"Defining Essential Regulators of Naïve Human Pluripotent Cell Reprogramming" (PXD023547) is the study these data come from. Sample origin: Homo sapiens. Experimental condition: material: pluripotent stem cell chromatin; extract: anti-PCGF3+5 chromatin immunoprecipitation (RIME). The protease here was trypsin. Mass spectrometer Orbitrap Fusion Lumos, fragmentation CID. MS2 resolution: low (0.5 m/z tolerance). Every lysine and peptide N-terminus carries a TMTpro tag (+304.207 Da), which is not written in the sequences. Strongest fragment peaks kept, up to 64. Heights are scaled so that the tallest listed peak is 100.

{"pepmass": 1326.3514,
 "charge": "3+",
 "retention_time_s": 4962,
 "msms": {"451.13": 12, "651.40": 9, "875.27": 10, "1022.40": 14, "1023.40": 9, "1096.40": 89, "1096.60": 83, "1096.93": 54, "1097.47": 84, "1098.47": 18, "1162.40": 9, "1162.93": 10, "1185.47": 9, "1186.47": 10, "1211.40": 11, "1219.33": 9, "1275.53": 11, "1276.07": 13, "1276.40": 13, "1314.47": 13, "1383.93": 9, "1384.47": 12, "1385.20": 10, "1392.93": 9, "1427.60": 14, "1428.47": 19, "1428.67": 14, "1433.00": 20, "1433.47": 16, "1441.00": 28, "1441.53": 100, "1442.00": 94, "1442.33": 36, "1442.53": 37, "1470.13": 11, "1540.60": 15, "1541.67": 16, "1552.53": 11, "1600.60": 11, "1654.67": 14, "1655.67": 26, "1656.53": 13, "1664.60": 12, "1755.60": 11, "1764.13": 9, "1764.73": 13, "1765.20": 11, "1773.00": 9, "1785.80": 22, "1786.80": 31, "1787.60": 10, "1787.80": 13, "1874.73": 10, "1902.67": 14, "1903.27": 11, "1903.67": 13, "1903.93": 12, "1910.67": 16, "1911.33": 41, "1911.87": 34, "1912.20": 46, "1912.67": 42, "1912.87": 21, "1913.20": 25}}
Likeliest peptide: EQQNAFYEILNMPNLNEEQRN[+0.9840]GFIQSLK, probability 50%; else EQQNAFYEILNMPNLNEEQRNGFIQ[+0.9840]SLK, probability 25%
Neutral mass: 3976.032 Da
Identified fragments (best match):
| m/z | ion |
|---|---|
| 451.13 | y1 |
| 651.40 | y3 |
| 1211.40 | y8 |
| 1162.40 | y17^2 |
| 1219.33 | y18^2 |
| 1276.07 | y19^2 |
| 875.27 | b5 |
| 1022.40 | b6 |
| 1185.47 | b7 |
| 1314.47 | b8 |
| 1427.60 | b9 |
| 1540.60 | b10 |
| 1785.80 | b12 |
| 1383.93 | b20^2 |
| 1441.53 | b21^2 |
| 1764.13 | b27^2 |
| 1096.40 | y16^2 or y7 |
| 1654.67 | b11 or b25-18^2 |
| 1023.40 | b6 iso1 |
| 1541.67 | b10 iso1 |